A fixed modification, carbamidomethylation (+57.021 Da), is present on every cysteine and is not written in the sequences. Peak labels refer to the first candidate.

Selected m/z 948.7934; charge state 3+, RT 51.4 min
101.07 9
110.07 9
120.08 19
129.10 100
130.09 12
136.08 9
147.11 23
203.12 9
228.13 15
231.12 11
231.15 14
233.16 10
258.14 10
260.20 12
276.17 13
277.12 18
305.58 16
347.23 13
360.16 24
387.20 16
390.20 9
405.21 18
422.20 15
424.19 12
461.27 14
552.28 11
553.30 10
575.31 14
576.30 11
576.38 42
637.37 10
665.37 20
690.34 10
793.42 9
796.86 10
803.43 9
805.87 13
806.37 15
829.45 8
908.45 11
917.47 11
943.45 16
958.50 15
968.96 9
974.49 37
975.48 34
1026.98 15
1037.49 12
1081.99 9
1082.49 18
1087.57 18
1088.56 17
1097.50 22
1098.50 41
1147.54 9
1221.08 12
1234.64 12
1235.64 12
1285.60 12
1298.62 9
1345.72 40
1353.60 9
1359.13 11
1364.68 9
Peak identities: 129.10 is y1-H2O, 974.49 is y9, 147.11 is y1, 665.37 is b5, 120.08 is imm. F, 405.21 is b3, 1087.57 is y10, 1082.49 is y20-NH3^2 M+1, 387.20 is b3-H2O, 806.37 is b14^2 M+1, 461.27 is y4, 575.31 is y5, 347.23 is y3, 805.87 is b14^2, 276.17 is b2, 424.19 is int. FEF, 1037.49 is b8, 260.20 is y2, 1235.64 is y11 M+1, 130.09 is y1-NH3, 1234.64 is y11, 908.45 is b7, 552.28 is b4, 917.47 is y8, 690.34 is y6, 637.37 is a5, 796.86 is b14-H2O^2, 968.96 is y18^2, 793.42 is b6, 101.07 is imm. Q, 1353.60 is b12, 803.43 is y7, 390.20 is int. EFI, 1081.99 is y20-NH3^2
Candidate: KFEFIQDESGGDKEFLGNLDNNSLK, very strong, 99%
Modified residues: none; Error: -1.1 ppm; Explained intensity: 53%; Taxon: Mus musculus; Measured neutral mass: 2843.358 Da; Order taken from the database: K1-F2, S9-D12, K13-E14

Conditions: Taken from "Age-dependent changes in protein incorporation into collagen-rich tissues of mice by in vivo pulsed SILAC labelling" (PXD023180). The sample comes from Mus musculus. Protease used: trypsin. Fragmentation technique: HCD.